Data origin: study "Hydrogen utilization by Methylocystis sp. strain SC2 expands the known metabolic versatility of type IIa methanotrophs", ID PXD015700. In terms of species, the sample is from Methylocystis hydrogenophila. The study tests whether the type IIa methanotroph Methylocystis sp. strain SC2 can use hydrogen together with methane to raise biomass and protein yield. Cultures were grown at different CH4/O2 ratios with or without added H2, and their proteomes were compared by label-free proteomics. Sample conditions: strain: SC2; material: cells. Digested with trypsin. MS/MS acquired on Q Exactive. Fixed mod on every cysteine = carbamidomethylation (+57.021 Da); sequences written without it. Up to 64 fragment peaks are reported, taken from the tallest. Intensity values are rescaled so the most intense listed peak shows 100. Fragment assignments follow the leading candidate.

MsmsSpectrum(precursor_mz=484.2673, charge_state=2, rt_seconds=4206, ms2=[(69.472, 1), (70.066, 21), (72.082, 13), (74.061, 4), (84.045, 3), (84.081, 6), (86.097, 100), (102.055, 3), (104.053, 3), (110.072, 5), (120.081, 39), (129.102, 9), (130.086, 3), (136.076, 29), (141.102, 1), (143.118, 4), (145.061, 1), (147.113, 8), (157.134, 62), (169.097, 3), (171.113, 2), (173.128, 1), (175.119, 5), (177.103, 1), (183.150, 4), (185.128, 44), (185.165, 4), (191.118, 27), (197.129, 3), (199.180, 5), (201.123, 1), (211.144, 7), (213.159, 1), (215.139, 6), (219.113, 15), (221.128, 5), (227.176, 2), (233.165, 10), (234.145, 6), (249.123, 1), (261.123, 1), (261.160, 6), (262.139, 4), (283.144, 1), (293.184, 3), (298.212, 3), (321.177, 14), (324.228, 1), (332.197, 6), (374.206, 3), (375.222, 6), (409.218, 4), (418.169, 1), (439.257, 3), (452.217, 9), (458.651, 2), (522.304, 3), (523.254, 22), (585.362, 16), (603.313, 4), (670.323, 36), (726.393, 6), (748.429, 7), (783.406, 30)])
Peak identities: 86.097 -> immonium L/I, 157.134 -> a2, 185.128 -> b2, 120.081 -> immonium F, 670.323 -> y6, 783.406 -> y7, 191.118 -> internal FA-CO, 523.254 -> y5, 219.113 -> internal FA, 321.177 -> y3, 233.165 -> internal LF-CO, 452.217 -> y4, 129.102 -> y1-H2O, 147.113 -> y1, 261.160 -> internal LF, 332.197 -> internal LFA, 84.081 -> immonium K-NH3, 234.145 -> y2, 199.180 -> internal LL-CO, 298.212 -> b3, 130.086 -> y1-NH3, 104.053 -> immonium M, 227.176 -> internal LL
Assignment: ALLFAMSSK
Confidence: near certain, 99%
Modified residues: none
Mass error: -0.8 ppm
Share of listed intensity explained: 70%
Bonds covered: 7 of 8
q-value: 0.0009
Observed mass: 966.520 Da
Order taken from the database: A1-L2